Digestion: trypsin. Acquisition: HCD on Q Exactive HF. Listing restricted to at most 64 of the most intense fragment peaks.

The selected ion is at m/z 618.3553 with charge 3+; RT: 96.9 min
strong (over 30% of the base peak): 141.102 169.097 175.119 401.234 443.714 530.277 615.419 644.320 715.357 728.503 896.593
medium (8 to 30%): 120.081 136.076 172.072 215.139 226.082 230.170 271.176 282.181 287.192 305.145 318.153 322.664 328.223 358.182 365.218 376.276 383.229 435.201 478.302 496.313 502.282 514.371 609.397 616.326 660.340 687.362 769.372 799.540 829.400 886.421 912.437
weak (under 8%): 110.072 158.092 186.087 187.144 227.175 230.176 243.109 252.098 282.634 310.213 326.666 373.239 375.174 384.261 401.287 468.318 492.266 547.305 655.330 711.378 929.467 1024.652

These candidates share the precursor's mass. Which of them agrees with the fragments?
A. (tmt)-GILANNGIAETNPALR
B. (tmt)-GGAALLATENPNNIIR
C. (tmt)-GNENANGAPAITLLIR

C
Matched ions (b and y): 2 for A, 3 for B and 15 for C.

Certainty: high
Fragment matches: 141.102 int AP-CO | 158.092 y1-NH3 | 169.097 int AP | 172.072 int NG | 175.119 y1 | 186.087 int NA | 187.144 int IT-CO | 215.139 int IT | 227.175 int LL | 230.170 tag ion | 243.109 int ANG | 271.176 y2-NH3 | 282.181 int PAI | 287.192 b1 | 310.213 int ITL-H2O | 328.223 int ITL | 373.239 a2 | 383.229 int PAIT | 384.261 y3-NH3 | 401.234 b2 | 401.287 y3 | 496.313 int PAITL | 502.282 a3 | 514.371 y4 | 530.277 b3 | 609.397 int PAITLL | 615.419 y5 | 616.326 a4 | 644.320 b4 | 687.362 a5 | 715.357 b5 | 728.503 y6 | 799.540 y7 | 829.400 b6 | 886.421 b7 | 896.593 y8 | 1024.652 y10